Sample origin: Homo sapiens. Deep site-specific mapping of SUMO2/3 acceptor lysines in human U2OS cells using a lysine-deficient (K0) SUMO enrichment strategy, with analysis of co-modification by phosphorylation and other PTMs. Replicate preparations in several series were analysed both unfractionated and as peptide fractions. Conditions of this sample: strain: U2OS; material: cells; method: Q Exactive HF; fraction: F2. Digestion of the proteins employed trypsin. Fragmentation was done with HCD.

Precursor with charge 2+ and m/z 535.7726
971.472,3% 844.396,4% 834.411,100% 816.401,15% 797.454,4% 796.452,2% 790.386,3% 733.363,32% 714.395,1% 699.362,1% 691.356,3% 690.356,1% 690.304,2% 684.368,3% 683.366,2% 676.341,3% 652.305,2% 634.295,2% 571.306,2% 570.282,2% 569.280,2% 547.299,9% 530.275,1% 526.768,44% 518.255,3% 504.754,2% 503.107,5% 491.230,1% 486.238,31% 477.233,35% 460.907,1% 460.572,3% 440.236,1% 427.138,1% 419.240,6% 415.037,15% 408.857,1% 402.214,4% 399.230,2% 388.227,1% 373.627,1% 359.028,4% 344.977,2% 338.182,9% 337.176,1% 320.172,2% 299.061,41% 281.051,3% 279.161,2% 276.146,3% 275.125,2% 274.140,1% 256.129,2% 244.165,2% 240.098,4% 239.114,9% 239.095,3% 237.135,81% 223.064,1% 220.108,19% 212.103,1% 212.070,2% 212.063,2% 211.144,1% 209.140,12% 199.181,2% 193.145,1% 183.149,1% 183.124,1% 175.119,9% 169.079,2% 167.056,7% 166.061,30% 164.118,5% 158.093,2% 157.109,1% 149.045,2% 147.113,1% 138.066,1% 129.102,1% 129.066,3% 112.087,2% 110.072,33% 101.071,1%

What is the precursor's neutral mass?
Applying (m/z − 1.00728) × 2 yields 1069.531 Da.

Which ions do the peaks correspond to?
834.411 is y7+, 237.135 is b2+, 526.768 is prec-H2O++, 477.233 is y8-H2O++, 110.072 is imm H, 733.363 is y6+, 486.238 is y8++, 816.401 is y7-H2O+, 209.140 is a2+, 175.119 is y1+, 338.182 is b3+, 239.114 is int. HT, 547.299 is y4+, 419.240 is y3+, 402.214 is y3-NH3+, 676.341 is y5+, 971.472 is y8+, 652.305 is b6+, 634.295 is b6-H2O+, 320.172 is b3-H2O+, 112.087 is imm R-NH3, 158.093 is y1-NH3+, 530.275 is y4-NH3+, 101.071 is imm Q, 157.109 is y1-H2O+

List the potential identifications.
VHTGEQPFR 0.99

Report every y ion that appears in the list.
y1, y3, y4, y5, y6, y7 and y8.

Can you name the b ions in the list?
b2, b3 and b6.

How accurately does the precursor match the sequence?
The error is +0.1 ppm relative to the theoretical m/z of 535.7725.

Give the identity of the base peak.
m/z: 834.411 | Ion: y7+ | Description: the last 7 residues (TGEQPFR), charge 1+